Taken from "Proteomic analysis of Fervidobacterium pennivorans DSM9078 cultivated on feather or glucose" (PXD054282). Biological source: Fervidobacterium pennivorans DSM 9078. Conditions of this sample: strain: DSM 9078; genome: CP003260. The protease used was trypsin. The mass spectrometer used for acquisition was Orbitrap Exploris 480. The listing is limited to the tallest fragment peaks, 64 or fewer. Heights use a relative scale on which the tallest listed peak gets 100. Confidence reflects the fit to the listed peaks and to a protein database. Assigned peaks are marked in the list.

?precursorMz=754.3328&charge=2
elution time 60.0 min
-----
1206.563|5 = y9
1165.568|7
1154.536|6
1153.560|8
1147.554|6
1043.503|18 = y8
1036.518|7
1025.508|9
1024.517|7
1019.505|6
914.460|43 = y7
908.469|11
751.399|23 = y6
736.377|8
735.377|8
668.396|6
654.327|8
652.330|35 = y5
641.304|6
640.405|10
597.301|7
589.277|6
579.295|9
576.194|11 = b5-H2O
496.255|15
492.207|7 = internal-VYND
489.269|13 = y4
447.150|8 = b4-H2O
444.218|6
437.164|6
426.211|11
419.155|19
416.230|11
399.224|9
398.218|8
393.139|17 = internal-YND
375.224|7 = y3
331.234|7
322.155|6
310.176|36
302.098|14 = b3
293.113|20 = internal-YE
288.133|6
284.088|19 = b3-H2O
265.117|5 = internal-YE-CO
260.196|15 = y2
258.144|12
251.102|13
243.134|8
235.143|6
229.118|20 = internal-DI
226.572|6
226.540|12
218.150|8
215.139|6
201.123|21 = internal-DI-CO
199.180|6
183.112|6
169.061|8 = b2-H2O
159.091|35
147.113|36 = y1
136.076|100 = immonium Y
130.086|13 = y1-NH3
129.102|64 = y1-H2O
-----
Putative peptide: EGDYEYVYNDIK, almost certain, 99%
Molecular formula: C68H94N14O25 | Error: -0.3 ppm | Cleavages seen: 9 of 11 | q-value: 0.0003 | From protein: Deoxyribose-phosphate aldolase (deoC, H9U9N2) | Position in protein: 128-139 | Protein's organism: Fervidobacterium pennivorans